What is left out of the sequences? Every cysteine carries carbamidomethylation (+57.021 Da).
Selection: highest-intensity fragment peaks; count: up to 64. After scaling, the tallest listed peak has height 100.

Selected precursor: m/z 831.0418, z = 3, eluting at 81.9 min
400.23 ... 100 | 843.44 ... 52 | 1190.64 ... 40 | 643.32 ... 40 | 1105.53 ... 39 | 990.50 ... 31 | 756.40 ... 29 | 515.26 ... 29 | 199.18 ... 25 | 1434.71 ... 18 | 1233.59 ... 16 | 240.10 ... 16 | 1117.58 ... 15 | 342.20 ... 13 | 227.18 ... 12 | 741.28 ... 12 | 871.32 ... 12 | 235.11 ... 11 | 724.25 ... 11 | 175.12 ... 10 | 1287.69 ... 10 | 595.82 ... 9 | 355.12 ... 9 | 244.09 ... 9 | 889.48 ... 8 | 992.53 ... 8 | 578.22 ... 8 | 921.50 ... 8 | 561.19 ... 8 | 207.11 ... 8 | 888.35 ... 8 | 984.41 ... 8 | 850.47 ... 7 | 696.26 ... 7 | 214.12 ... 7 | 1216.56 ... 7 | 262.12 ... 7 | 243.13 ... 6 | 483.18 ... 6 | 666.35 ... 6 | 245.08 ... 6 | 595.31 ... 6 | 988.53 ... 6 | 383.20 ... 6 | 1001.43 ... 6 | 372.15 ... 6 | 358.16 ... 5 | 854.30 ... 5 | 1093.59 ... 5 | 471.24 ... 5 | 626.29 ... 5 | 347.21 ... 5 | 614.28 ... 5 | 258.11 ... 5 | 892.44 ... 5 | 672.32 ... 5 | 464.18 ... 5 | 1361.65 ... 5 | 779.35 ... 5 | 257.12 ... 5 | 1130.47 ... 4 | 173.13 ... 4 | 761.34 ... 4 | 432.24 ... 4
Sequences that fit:
1. YANDNYFLEQQDFSLQDPQR [99%]
Formula: C110H155N29O38; Intensity explained: 64%; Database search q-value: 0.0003; Observed mass: 2490.104 Da; Order taken from the database: Y1-A2, N3-D4, P18-Q19
Matched peaks: y1 +R = 175.12, y3 +PQ = 400.23, y4 +D = 515.26, y5 +Q = 643.32, y6 +L = 756.40, y7 +S = 843.44, y8 +F = 990.50, y9 +D = 1105.53, y10 +Q = 1233.59, y11 +Q = 1361.65, b2 +YA = 235.11, b4 +ND = 464.18, b5 +N = 578.22, b6 +Y = 741.28, b7 +F = 888.35, b8 +L = 1001.43, b9 +E = 1130.47, y3-17 = 383.20, y5-17 = 626.29, y10-17 = 1216.56, y11-18^2 = 672.32, b5-17 = 561.19, b6-17 = 724.25, b7-17 = 871.32, b8-17 = 984.41, a2 = 207.11, EQ-18 internal = 240.10, LE internal = 243.13, QD internal = 244.09, QQ internal = 257.12, EQ internal = 258.11, QQD internal = 372.15
Apparently also in the isolation window: FGGLGIEVTQEDGLVK, 2+, precursor 831.44. Ions: b3 = 262.12, y9 = 988.53, y10 = 1117.58, y12 = 1287.69

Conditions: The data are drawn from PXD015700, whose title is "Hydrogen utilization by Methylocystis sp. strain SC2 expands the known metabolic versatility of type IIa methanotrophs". Organism of origin: Methylocystis hydrogenophila. The sample: strain: SC2; material: cells. The peptides come from proteins digested with trypsin. Which instrument? Q Exactive.